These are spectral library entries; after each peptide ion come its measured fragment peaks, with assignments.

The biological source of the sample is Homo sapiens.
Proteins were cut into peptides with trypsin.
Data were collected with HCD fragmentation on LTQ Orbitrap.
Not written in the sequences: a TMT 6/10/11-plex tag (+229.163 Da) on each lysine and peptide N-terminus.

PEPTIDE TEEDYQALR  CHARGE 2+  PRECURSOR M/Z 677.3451
110.071 / 16%
112.087 / 16% (immonium R-NH3)
113.071 / 3%
115.087 / 13%
116.071 / 15%
119.049 / 3%
120.081 / 4%
136.076 / 95% (immonium Y)
157.108 / 3% (y1-H2O)
157.134 / 3%
158.092 / 35% (y1-NH3)
171.563 / 4%
173.150 / 6%
175.109 / 3%
175.119 / 100% (y1)
175.156 / 4%
176.160 / 7%
186.088 / 3%
186.153 / 5%
188.160 / 14%
193.097 / 24%
206.093 / 6%
215.115 / 3%
221.093 / 9%
227.428 / 3%
229.129 / 3%
229.167 / 3%
230.170 / 81% (tag ion)
241.081 / 3%
248.181 / 28%
251.103 / 4%
259.093 / 3%
271.177 / 6% (y2-NH3)
273.212 / 14%
279.098 / 7%
288.203 / 10% (y2)
301.115 / 3%
304.130 / 3%
313.245 / 3%
321.156 / 6%
331.218 / 5% (b1)
336.119 / 10%
338.183 / 4%
342.213 / 5% (y3-NH3)
344.215 / 4%
345.197 / 18%
358.229 / 4%
360.168 / 9%
374.224 / 4%
376.275 / 11%
377.197 / 4%
378.177 / 11%
395.204 / 97%
402.219 / 10%
439.779 / 4%
451.147 / 4%
471.189 / 3%
475.296 / 3%
493.204 / 4%
510.231 / 3%
537.288 / 8%
546.292 / 3%
560.287 / 9%
565.281 / 13%
589.303 / 5% (b3)
601.825 / 4%
608.324 / 7%
644.839 / 24%
644.890 / 4%
650.364 / 16% (y5)
661.336 / 3%
673.295 / 27%
680.309 / 48%
689.327 / 4%
690.334 / 4%
704.329 / 28% (b4)
729.398 / 5%
765.390 / 5% (y6)
772.370 / 3%
773.369 / 3%
788.321 / 4%
839.404 / 4% (a5)
843.372 / 5%
867.394 / 9% (b5)
894.429 / 3% (y7)
958.398 / 26%
995.455 / 6% (b6)
1001.490 / 4%
1008.408 / 14%
1015.417 / 10%
1130.537 / 3%
1131.545 / 5%
1132.562 / 7%
1194.468 / 4%
1195.474 / 7%
1196.473 / 7%
1196.590 / 3%
1197.485 / 9%
1198.468 / 3%
1199.580 / 3%
P(correct): 99%